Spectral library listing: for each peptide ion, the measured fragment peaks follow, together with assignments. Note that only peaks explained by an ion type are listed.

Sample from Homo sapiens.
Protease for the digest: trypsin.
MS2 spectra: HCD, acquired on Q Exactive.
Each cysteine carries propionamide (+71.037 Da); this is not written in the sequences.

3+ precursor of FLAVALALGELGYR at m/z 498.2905
112.0872 68 immonium R-NH3
120.0808 981 immonium F
136.0755 248 immonium Y
158.0927 227 y_1-NH3
175.1188 740 y_1
233.1648 328 a_2
242.1493 185 int(AVA)
261.1593 184 b_2
284.1956 68 int(LAV)
332.1971 211 b_3
338.1819 105 y_2
357.1745 116 int(GELG)
395.2036 511 y_3
502.3040 203 b_5
508.2877 503 y_4
615.3878 69 b_6
637.3283 157 y_5
694.3503 999 y_6
807.4322 200 y_7
How sure: secure, 99%

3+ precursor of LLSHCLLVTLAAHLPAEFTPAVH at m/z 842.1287
199.1804 452 a_2
227.1744 269 b_2
255.1456 286 y_2
268.1656 169 int(PAV)
298.1399 185 int(PAE)
423.2325 750 y_4
517.2967 175 b_9-H2O^2
546.2568 160 int(PAEFT)
625.3121 205 b_5
722.4111 271 b_13^2
738.3951 269 b_6
851.4794 204 b_7
871.4333 171 y_8
968.4836 999 y_9
1051.5959 249 b_9
1081.5657 223 y_10
1306.7599 506 b_12
How sure: secure, 99%